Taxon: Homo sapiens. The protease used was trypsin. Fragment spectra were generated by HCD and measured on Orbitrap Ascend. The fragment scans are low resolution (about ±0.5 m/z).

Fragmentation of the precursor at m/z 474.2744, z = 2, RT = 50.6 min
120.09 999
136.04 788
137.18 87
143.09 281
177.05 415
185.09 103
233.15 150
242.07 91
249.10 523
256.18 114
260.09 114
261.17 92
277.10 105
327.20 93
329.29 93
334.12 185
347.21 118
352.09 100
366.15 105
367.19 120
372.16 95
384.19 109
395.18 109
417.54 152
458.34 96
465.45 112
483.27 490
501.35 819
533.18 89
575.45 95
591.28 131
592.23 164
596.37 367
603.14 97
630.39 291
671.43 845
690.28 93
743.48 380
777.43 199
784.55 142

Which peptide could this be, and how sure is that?
1. GFFLVQTK(+8): 0.99

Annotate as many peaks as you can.
imm(F) 120.09; y4+ 483.27; a2+ 177.05; y6+ 743.48; y5+ 596.37; b3-H2O+ 334.12; y3-NH3+ 367.19; y2+ 256.18; precursor-H2O++ 465.45; y3+ 384.19; b3+ 352.09

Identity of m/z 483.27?
m/z 483.27: y4+, the last 4 residues (VQTK), charge 1+.

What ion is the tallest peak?
Peak m/z 120.09 -> imm(F): the immonium ion of phenylalanine.

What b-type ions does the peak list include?
b3.